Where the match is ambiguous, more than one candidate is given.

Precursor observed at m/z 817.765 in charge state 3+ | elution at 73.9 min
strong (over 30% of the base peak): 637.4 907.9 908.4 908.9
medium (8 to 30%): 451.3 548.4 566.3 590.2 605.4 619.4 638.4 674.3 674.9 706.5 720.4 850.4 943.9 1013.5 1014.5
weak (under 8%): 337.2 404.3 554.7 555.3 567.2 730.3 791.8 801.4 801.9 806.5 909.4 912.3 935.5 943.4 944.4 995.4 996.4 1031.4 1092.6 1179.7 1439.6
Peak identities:
908.4: b(13)++
637.4: y(3)
566.3: y(2)
943.9: b(14)++
638.4: y(3) isotope
451.3: y(1)
548.4: y(2)-H2O
1013.5: y(6)
850.4: y(5)
590.2: b(8)++
619.4: y(3)-H2O
554.7: b(7)++
1179.7: b(8)
404.3: b(1)
801.4: b(11)++
Call: [+304.2071]-VYEGNQIAC[+57.0215]VYNVADK[+304.2071] (almost certain, 99%)
Modified residues: a TMTpro tag on the N-terminus, carbamidomethylation on C9 and a TMTpro tag on K16 | Elemental formula: C96[13C]14H173N23[15N]4O33S | Monoisotopic mass: 2450.2761 Da | From protein: UDP-N-acetylmuramoylalanine--D-glutamate ligase (murD, A0A291Q6L4) | Neutral mass: 2450.273 Da | Residues the ladder does not order: Y2-I7, C9-V10, N12-V13

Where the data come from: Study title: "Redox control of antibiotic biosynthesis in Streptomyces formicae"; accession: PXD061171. This sample is of Streptomyces formicae origin. Experimental condition: material: whole-cell biomass; medium: SFM agar; time: 5 days growth. Peptides were generated by digestion with trypsin. The spectra come from Orbitrap Eclipse, and fragmentation was by CID. Fragment tolerance: 0.5 m/z.